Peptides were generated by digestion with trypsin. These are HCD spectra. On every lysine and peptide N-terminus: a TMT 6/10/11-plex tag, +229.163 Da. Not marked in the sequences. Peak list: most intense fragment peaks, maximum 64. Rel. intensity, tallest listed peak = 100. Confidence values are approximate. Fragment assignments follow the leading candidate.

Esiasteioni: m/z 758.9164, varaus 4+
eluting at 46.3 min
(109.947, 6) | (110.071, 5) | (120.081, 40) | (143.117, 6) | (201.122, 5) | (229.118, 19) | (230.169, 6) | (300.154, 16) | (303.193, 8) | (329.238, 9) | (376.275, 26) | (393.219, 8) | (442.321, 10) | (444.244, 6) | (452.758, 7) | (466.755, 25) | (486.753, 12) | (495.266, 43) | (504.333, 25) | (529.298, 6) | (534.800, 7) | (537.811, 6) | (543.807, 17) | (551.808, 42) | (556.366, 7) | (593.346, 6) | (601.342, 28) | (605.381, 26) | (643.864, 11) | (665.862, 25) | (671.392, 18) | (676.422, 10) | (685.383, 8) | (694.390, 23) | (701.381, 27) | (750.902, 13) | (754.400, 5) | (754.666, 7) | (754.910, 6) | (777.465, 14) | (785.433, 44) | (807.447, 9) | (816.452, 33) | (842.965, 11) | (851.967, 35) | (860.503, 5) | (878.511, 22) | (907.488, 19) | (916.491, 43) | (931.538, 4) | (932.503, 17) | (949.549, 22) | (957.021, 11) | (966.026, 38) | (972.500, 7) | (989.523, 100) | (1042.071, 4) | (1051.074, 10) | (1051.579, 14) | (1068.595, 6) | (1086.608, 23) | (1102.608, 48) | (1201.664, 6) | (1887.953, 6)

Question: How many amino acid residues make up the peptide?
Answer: It contains 24 residues.

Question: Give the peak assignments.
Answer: {"376.275": "y1 +K", "504.333": "y2 +Q", "605.381": "y3 +T", "303.193": "y3^2", "676.422": "y4 +A", "777.465": "y5 +T", "878.511": "y6 +T", "949.549": "y7 +A", "1086.608": "y8 +H", "543.807": "y8^2", "593.346": "y9^2 +V", "643.864": "y10^2 +T", "694.390": "y11^2 +T", "816.452": "y13^2 +LM", "851.967": "y14^2 +A", "916.491": "y15^2 +E", "966.026": "y16^2 +V", "1051.074": "y18^2 +GI", "329.238": "b1 +V", "442.321": "b2 +I", "556.366": "b3 +N", "671.392": "b4 +D", "785.433": "b5 +N", "932.503": "b6 +F", "989.523": "b7 +G", "1102.608": "b8 +I", "1201.664": "b9 +V", "860.503": "y6-H2O", "931.538": "y7-H2O", "1068.595": "y8-H2O", "534.800": "y8-H2O^2", "685.383": "y11-H2O^2", "750.902": "y12-H2O^2", "807.447": "y13-H2O^2", "842.965": "y14-H2O^2", "907.488": "y15-H2O^2", "957.021": "y16-H2O^2", "1042.071": "y18-H2O^2", "972.500": "b7-NH3", "754.666": "p-NH3^4", "201.122": "internal-TV", "229.118": "internal-VE", "300.154": "internal-VEA", "110.071": "Imm-H", "120.081": "Imm-F", "230.169": "intact tag", "1051.579": "y18^2 iso1"}

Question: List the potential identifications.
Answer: VINDNFGIVEALMTTVHATTATQK
P(correct): 90%
Next best: none in contention

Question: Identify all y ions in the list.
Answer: y1, y2, y3, y4, y5, y6, y7, y8, y9, y10, y11, y13, y14, y15, y16 and y18.

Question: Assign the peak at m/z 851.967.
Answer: The ion observed at m/z 851.967 is y14^2. It represents the last 14 residues (ALMTTVHATTATQK), charge 2+.

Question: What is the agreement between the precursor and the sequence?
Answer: From the calculated m/z, 758.9177, an error of -1.7 ppm follows.

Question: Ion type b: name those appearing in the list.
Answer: b1, b2, b3, b4, b5, b6, b7, b8 and b9.